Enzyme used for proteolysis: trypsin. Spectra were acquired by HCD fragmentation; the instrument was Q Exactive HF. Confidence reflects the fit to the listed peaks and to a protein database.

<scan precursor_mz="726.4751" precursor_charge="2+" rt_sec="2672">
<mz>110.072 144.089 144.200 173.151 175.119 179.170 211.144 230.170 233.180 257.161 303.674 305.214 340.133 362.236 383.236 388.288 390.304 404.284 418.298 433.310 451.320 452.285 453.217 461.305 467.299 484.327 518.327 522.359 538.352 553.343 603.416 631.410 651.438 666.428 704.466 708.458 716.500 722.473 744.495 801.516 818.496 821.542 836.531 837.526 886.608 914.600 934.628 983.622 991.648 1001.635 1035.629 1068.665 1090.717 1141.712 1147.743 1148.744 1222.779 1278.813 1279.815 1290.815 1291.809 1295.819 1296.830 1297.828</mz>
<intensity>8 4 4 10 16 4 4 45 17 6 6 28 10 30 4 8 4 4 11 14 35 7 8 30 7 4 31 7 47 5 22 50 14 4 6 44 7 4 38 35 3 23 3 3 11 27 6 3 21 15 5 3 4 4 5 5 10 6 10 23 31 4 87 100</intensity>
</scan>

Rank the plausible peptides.
(tmtpro)-GVGLLGISK(tmtpro) [99%]

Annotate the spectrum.
* 451.320 = y1
* 538.352 = y2
* 651.438 = y3
* 708.458 = y4
* 821.542 = y5
* 934.628 = y6
* 991.648 = y7
* 1090.717 = y8
* 362.236 = b1
* 461.305 = b2
* 518.327 = b3
* 631.410 = b4
* 744.495 = b5
* 801.516 = b6
* 914.600 = b7
* 1001.635 = b8
* 983.622 = b8-H2O
* 433.310 = a2
* 603.416 = a4
* 716.500 = a5
* 886.608 = a7
* 305.214 = intact tag

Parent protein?
Acyl-coenzyme A thioesterase 1 (ACOT1, Q86TX2), residues 225 to 233; it is shared, with other genes numbering 1.